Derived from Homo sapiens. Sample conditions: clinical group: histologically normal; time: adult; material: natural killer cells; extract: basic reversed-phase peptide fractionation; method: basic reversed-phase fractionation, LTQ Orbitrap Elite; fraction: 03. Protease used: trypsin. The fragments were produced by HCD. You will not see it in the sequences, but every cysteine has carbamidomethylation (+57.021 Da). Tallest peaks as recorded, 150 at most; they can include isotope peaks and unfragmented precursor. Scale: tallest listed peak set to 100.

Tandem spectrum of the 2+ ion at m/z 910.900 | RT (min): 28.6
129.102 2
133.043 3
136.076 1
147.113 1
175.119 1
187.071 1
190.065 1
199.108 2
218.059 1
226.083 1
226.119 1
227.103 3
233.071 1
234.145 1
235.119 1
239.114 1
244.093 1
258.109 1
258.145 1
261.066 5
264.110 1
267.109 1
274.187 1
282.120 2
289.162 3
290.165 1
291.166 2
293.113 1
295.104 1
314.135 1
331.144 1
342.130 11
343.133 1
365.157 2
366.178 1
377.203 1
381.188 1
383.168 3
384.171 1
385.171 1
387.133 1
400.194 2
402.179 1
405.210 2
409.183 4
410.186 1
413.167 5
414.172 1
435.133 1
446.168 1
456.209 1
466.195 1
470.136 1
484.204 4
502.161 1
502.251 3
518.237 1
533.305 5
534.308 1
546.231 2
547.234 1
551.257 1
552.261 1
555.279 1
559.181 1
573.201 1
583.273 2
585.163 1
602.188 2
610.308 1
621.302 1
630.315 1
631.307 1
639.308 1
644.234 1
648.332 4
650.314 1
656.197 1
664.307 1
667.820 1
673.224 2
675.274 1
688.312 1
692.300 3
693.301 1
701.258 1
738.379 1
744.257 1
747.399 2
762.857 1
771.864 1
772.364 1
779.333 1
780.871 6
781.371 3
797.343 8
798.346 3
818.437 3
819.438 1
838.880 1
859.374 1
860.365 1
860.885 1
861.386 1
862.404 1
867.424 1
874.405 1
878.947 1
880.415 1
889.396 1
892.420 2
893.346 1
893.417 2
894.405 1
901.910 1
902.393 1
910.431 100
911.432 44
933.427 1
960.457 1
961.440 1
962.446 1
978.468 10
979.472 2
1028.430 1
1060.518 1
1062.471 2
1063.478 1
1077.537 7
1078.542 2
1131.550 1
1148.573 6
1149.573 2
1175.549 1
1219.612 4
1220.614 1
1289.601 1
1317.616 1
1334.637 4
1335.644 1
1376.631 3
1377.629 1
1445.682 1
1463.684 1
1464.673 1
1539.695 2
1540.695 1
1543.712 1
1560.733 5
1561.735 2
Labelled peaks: int PED at 342.130 | y9 at 978.468 | y10 at 1077.537 | y11 at 1148.573 | y15++ at 780.871 | int PEDA at 413.167 | y15 at 1560.733 | b2 at 261.066 | y5 at 533.305 | y6 at 648.332 | int PEDAA at 484.204 | y13 at 1334.637 | y12 at 1219.612 | int PE at 227.103 | y15++ isotope at 781.371 | y8 at 818.437 | imm. C(cam) at 133.043 | b6 at 673.224 | y15 isotope at 1561.735 | y7 at 747.399 | y4 at 405.210 | y9 isotope at 979.472 | b5 at 602.188 | y1-H2O at 129.102 | y10 isotope at 1078.542 | y11 isotope at 1149.573 | int PE-CO at 199.108 | int PEDAAV at 583.273 | y3 at 291.166 | y14 at 1463.684 | y13 isotope at 1335.644 | y15-NH3++ at 772.364 | y9-NH3 at 961.440 | int AVC at 331.144 | y16++ at 860.885 | int CPED at 502.161 | y12 isotope at 1220.614 | a2 at 233.071 | y15-H2O++ at 771.864 | int DAA at 258.109 | y16++ isotope at 861.386 | parent-NH3++ at 902.393 | int PED isotope at 343.133 | y8 isotope at 819.438 | y6-NH3 at 631.307 | y13++ at 667.820 | b7 at 744.257 | y11-NH3 at 1131.550 | int CPE at 387.133 | int CAVD at 446.168 | y2 at 234.145 | int AAVC at 402.179 | y10-NH3 at 1060.518 | y1 at 147.113 | y9-H2O at 960.457 | int PEDA isotope at 414.172 | y6-H2O at 630.315 | y15-NH3 at 1543.712 | y9-NH3 isotope at 962.446 | y13-NH3 at 1317.616 | y5 isotope at 534.308 | y12++ at 610.308 | y14-H2O at 1445.682 | int DA at 187.071
Candidate: (carb)-GCPEDAAVCAVDKNGSK (0.99)
Elemental formula: C71H117N23O29S2; Calculated mass: 1819.7829 Da; Cleavages seen: 16 of 16; Source protein: Cation-independent mannose-6-phosphate receptor (IGF2R, P11717); Taxon: Homo sapiens; Observed mass: 1819.785 Da